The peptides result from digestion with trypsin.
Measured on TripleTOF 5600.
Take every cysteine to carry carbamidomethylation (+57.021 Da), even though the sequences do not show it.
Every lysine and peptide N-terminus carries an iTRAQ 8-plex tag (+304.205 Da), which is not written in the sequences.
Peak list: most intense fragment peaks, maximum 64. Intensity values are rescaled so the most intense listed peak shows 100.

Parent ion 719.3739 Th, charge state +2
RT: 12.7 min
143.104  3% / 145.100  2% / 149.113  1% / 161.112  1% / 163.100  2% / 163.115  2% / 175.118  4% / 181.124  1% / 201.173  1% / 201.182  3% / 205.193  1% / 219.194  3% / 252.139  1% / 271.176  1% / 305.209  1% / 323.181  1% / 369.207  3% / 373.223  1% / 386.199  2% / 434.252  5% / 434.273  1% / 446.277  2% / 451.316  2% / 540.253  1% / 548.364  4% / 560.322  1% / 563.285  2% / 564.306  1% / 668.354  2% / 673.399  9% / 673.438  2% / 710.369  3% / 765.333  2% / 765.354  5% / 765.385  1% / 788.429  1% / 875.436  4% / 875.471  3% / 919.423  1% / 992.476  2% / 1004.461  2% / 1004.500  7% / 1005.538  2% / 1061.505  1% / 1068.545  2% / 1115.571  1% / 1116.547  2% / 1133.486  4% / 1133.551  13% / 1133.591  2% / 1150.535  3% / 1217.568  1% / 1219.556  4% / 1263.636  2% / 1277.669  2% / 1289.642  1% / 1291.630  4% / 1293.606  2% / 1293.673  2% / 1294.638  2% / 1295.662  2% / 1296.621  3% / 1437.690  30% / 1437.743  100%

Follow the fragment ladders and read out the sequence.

Charge 2+ and m/z 719.3739 put the neutral mass of the precursor at 1436.733 Da.

The y-ion series, read from the C-terminus, with a start of 19.018 (water plus a proton):
y1 175.118: +156.100 = R
y 446.277: +271.159 = a gap, left open
y 560.322: +114.045 = N
y 673.399: +113.077 = L/I
y 788.429: +115.030 = D
y 875.471: +87.042 = S
y 1004.500: +129.029 = E
Subtracting the last y ion from MH+: 433.24 = E with the terminal +304.21

From the N-terminus, the b series, with one proton (1.007) as its origin:
b1 434.252: +433.245 = E with the terminal +304.21
b 765.354: +331.102 = a gap, left open
b 992.476: +227.122 = perhaps A + R, or L/I + N, or Q + V (order unknown)
b 1150.535: +158.059 = perhaps A + S, or G + T (order unknown)
b 1263.636: +113.101 = L/I
Delta mass, final b ion to full peptide (MH+ minus water): 156.09 = R

From these steps alone: EESDLN(158.059 Da)LR. Read L as L or I.

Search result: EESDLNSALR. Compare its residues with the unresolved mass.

158.059: SA, 158.069 by calculation
The peptide's calculated mass is 1436.741 Da.

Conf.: 99%
Marked peaks:
ion	m/z
y1	175.118
y2-17	271.176
y7-17^2	386.199
b1	434.252
y4	446.277
y5	560.322
y6	673.399
p-18^2	710.369
b4	765.354
y7	788.429
y8	875.471
b6	992.476
y9	1004.500
b7-18	1061.505
b8	1150.535
b9	1263.636
p	1437.743